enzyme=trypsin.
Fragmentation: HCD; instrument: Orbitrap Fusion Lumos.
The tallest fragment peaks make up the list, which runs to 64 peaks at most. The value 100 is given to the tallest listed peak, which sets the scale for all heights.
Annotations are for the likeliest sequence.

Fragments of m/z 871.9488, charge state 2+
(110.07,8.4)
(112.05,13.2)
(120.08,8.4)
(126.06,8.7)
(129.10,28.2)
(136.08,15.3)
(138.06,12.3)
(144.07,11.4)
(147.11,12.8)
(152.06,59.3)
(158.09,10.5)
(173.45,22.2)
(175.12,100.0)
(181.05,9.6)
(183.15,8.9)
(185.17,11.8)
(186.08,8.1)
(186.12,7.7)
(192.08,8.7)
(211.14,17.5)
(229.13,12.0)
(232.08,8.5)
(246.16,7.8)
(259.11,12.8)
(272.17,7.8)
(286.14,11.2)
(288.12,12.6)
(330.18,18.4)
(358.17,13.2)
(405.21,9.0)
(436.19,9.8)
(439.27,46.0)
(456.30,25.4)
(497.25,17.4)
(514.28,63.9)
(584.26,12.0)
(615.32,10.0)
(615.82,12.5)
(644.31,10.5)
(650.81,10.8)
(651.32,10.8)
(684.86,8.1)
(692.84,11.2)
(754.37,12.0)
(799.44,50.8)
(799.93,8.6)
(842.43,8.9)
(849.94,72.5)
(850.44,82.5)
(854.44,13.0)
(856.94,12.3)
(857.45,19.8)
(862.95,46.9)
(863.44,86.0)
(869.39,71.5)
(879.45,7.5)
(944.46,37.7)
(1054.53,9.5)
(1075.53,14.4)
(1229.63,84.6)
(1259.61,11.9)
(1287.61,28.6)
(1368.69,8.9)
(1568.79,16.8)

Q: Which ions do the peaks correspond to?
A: y1 +R at 175.12, y2 +A at 246.16, y4 +PL at 456.30, y8 at 799.44, y12 at 1229.63, y12 2+ at 615.32, y16 2+ at 799.93, b4 at 259.11, b5 +V at 358.17, b6 +R at 514.28, b10 at 944.46, b14 at 1287.61, b14 2+ at 644.31, b15 2+ +P at 692.84, b17 +LA at 1568.79, y1-NH3 at 158.09, y2-NH3 at 229.13, y4-NH3 at 439.27, y13-NH3 2+ at 684.86, b6-NH3 at 497.25, b8-NH3 at 651.32, a5 at 330.18, a14 at 1259.61, precursor-H2O 2+ at 862.95, precursor-NH3 2+ at 863.44, internal PL-CO at 183.15, internal PL at 211.14, imm F at 120.08, y12 2+ iso1 at 615.82

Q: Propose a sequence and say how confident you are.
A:
1) SGGGVRPGFEGGQTPLAR (high)

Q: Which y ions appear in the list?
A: y1, y2, y4, y8, y12 and y16.

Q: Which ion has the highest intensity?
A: Ion: y1. m/z: 175.12. Corresponds to the last residue (R), charge 1+.